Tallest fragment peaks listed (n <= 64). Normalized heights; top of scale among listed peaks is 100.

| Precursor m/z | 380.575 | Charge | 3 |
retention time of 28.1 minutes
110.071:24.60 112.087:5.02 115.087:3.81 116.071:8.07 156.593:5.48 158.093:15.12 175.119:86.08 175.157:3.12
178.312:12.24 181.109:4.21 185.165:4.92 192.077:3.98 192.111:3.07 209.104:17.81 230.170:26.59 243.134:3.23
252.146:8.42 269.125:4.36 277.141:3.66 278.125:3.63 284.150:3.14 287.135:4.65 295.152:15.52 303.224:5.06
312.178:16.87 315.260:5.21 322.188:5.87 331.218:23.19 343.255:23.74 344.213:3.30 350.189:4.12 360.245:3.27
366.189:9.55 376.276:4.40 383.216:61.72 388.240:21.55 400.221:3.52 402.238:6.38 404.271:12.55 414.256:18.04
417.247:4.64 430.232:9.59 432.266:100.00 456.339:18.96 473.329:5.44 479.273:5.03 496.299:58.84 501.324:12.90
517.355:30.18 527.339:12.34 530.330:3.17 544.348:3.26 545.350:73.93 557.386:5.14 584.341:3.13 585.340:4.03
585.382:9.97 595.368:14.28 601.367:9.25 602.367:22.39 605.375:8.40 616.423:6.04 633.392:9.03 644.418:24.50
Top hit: (+229.16)-TTLVIAHR
Confidence: 65%
Other candidates: (+229.16)-TTIVIAHR (prob. 35%)
Observed mass: 1138.703 Da
Peak assignments (top candidate):
- Imm-H, 110.071
- Imm-R-NH3, 112.087
- y(2)²⁺, 156.593
- y(1)-NH3, 158.093
- y(1), 175.119
- int AH-CO, 181.109
- y(3)²⁺, 192.111
- int AH, 209.104
- whole tag, 230.170
- y(2)-NH3, 295.152
- a(1), 303.224
- y(2), 312.178
- int IAH, 322.188
- b(1), 331.218
- y(3)-NH3, 366.189
- y(3), 383.216
- a(2), 404.271
- b(2)-H2O, 414.256
- b(2), 432.266
- y(4)-NH3, 479.273
- y(4), 496.299
- a(3), 517.355
- b(3)-H2O, 527.339
- b(3), 545.350
- y(5), 595.368
- a(4), 616.423
- b(4), 644.418

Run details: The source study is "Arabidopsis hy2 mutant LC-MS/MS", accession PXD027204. The material is from Arabidopsis thaliana. The study asks how the phytochromobilin synthase gene HY2 takes part in the salt stress response of Arabidopsis. Seedlings of wild type (Col-4) and the hy2 mutant were treated with 200 mM NaCl or water (mock) for 5 h. Proteins were compared by TMT6-labelled quantitative proteomics with peptide pre-fractionation. Sample details: strain: Col-4; material: seedlings; genotype: wild type; medium: half-strength Murashige and Skoog, 1% sucrose, agar; fraction: 5. Digestion enzyme: trypsin. MS instrument: Orbitrap Fusion Lumos | fragmentation: HCD.